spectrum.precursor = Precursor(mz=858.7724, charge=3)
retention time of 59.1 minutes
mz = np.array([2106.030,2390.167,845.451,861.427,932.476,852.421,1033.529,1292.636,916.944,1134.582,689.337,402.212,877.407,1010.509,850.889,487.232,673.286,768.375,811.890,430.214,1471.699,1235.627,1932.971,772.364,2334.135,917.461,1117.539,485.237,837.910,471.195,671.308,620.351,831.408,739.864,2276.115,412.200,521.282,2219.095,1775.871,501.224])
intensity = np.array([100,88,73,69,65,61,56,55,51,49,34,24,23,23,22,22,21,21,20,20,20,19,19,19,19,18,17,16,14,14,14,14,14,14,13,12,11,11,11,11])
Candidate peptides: {"AIGGGLSSVGGGSST[+27.9949]IKYTTTSSSSRK": 0.10, "AIGGGLSSVGGGS[+27.9949]STIKYTTTSSSSRK": 0.10, "AIGGGLSSVGGGSS[+27.9949]TIKYTTTSSSSRK": 0.10, "AIGGGLSSVGGGSSTIK[+27.9949]YTTTSSSSRK": 0.10}
Precursor neutral mass: 2573.295 Da
Fragment ions under the best match: y10 = 1117.539, y15^2 = 831.408, y17 = 1775.871, y18^2 = 916.944, y21 = 2106.030, y22 = 2219.095, y23 = 2276.115, y25 = 2390.167, b19^2 = 861.427, b19-H2O^2 = 852.421

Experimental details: Sample species: Homo sapiens. The study examines protein persulfidation and total proteome changes in esophageal epithelium across healthy squamous, reflux-exposed (GERD) and metaplastic (Barrett's esophagus) tissue from patients. Experimental models altering hydrogen sulfide levels are also used. Sample conditions: material: esophageal biopsy. Proteolysis was carried out with trypsin. The instrument in this experiment was timsTOF Pro 2.